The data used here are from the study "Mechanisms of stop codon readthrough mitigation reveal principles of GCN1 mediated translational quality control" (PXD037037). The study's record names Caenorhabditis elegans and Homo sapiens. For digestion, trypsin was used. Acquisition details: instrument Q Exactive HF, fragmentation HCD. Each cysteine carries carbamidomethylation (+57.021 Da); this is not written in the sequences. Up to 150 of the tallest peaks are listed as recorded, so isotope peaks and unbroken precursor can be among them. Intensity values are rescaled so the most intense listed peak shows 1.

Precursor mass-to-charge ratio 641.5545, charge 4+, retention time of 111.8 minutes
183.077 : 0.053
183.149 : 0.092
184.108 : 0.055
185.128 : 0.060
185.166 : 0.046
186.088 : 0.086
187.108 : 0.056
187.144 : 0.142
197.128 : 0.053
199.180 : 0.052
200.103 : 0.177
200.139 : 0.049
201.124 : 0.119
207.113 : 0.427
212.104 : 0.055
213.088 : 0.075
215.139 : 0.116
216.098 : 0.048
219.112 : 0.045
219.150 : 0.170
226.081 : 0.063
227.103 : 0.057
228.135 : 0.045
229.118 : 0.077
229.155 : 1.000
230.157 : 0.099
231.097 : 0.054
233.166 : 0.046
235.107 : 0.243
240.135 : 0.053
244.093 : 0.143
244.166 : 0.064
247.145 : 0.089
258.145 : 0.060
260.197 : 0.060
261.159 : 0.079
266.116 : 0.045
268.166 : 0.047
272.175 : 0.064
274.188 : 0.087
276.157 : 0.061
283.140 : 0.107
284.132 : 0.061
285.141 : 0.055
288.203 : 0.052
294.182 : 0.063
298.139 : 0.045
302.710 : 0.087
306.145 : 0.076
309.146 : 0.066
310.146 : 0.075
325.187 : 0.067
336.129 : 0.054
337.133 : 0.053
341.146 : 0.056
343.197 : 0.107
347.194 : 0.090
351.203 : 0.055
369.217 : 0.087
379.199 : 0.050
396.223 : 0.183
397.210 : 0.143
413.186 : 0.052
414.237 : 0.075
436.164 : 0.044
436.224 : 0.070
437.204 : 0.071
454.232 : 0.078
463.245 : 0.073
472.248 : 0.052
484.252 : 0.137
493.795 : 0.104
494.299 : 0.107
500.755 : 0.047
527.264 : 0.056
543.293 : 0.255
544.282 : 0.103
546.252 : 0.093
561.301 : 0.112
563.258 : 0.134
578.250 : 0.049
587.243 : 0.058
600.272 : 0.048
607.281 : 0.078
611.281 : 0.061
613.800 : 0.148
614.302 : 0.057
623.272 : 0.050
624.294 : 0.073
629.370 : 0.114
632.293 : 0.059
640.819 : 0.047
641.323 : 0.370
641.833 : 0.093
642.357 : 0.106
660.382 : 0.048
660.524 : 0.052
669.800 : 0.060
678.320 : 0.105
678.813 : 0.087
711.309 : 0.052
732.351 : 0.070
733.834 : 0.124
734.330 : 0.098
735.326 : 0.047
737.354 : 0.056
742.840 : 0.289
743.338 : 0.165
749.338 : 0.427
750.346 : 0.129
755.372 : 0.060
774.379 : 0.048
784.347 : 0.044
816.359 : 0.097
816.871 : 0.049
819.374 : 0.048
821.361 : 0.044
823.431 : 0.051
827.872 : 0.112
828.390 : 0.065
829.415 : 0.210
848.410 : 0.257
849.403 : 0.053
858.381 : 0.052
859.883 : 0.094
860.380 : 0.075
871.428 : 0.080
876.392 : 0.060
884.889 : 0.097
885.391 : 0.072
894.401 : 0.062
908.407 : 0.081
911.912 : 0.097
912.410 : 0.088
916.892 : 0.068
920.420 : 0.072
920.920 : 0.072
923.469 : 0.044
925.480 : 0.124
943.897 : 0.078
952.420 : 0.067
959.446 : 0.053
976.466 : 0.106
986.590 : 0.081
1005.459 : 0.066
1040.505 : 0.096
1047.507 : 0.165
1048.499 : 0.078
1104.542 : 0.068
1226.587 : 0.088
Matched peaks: 276.157 [y2 +EK]; 347.194 [y3 +A]; 484.252 [y4 +H]; 755.372 [y6 +RD]; 925.480 [y8 +AV]; 463.245 [y8++]; 1040.505 [y9 +D]; 1226.587 [y10 +W]; 613.800 [y10++]; 678.320 [y11++ +E]; 742.840 [y12++ +E]; 816.359 [y13++ +M[+15.9949]]; 859.883 [y14++ +S]; 916.892 [y15++ +N]; 952.420 [y16++ +A]; 200.103 [b2 +QA]; 414.237 [b4 +TL]; 561.301 [b5 +F]; 660.382 [b6 +V]; 258.145 [y2-H2O]; 737.354 [y6-H2O]; 454.232 [y8-H2O++]; 669.800 [y11-NH3++]; 733.834 [y12-H2O++]; 827.872 [y14-CH4SO++]; 920.420 [y16-CH4SO++]; 943.897 [y16-NH3++]; 183.077 [b2-NH3]; 283.140 [b3-H2O]; 396.223 [b4-H2O]; 397.210 [b4-NH3]; 543.293 [b5-H2O]; 544.282 [b5-NH3]; 614.302 [y10++ isotope]; 734.330 [y12-H2O++ isotope]; 743.338 [y12++ isotope]; 860.380 [y14++ isotope]; 920.920 [y16-CH4SO++ isotope]
Best candidate: QATLFVANSM[+15.9949]EEWDAVRDHAEK (prob. 99%)
Modifications: oxidation on M10
Theoretical neutral mass: 2562.1809 Da
Explained intensity: 28%
Protein: C-type lectin domain-containing protein 91 (clec-91, Q94417)
Protein positions: 110-131
Protein's organism: Caenorhabditis elegans
Precursor neutral mass: 2562.189 Da